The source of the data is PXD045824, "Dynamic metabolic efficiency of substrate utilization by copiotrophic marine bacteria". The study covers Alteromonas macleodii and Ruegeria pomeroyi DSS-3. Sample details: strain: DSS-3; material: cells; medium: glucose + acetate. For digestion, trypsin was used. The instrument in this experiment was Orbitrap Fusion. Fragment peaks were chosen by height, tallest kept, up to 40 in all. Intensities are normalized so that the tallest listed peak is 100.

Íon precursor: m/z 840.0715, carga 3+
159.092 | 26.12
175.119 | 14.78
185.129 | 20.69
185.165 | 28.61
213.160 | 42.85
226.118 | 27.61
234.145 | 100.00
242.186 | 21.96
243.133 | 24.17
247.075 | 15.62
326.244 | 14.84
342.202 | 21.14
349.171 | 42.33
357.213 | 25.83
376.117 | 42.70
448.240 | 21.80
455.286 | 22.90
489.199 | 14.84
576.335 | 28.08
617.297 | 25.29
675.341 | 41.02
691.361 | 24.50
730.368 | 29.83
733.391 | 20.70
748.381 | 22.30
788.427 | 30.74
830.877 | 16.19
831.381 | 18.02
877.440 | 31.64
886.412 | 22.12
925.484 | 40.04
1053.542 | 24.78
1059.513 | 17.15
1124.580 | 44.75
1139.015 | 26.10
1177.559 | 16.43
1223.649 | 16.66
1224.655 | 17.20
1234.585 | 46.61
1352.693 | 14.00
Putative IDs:
1) IKDMEIQSGGPQGGGWWDKVDSK - near certain
Formula: C110H168N30O36S; Mass error: -1.3 ppm; Matched intensity: 54%; Measured neutral mass: 2517.193 Da
Fragment matches:
- 234.145: y2
- 1234.585: y11
- 376.117: DME internal
- 349.171: y3
- 877.440: y7
- 576.335: y5
- 226.118: PQ internal
- 159.092: W immonium
- 1139.015: y21^2
- 357.213: b3
- 617.297: b5
- 691.361: y6
- 243.133: EI internal
- 886.412: y17-NH3^2
- 242.186: b2
- 448.240: y4
- 1059.513: b10
- 1177.559: y10
- 247.075: DM internal
- 489.199: DMEI internal